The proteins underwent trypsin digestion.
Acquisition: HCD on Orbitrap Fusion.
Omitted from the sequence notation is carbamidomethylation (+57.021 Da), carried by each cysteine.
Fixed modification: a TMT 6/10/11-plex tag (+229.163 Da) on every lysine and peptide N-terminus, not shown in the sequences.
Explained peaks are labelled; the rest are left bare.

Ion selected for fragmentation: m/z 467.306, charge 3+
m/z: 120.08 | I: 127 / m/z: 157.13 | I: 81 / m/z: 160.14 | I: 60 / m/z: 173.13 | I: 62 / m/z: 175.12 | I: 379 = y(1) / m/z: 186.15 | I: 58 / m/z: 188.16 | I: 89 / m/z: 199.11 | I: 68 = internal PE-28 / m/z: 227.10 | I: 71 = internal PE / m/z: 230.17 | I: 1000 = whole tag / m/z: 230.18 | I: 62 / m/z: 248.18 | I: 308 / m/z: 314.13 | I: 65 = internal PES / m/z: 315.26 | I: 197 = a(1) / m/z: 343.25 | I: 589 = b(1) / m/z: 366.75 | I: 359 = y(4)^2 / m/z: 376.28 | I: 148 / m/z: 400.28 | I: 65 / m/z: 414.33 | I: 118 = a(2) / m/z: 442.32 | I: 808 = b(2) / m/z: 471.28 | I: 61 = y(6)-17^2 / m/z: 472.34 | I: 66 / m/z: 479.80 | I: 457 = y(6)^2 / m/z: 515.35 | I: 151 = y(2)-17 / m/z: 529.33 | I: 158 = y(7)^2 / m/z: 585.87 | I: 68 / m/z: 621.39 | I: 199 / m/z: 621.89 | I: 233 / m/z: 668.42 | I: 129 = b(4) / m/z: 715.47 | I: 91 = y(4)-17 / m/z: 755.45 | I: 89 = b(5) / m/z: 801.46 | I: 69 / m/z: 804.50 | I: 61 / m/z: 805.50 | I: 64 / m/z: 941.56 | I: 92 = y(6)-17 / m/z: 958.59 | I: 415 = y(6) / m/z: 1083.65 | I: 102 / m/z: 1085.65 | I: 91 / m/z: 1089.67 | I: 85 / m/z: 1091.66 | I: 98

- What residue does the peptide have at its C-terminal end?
  Residue: arginine (R).

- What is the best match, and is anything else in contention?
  {"LVPESLKR": "99%"}

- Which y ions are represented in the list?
  y1, y4, y6 and y7.

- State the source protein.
  Spartin (Spart, E9PT90), residues 535 to 542; the same sequence is also encoded elsewhere (other genes: 1).

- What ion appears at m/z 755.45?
  The peak at m/z 755.45 is the ion b(5), which here means the first 5 residues (LVPES), charge 1+.

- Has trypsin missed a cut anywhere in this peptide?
  Number missed: 1, directly after K7.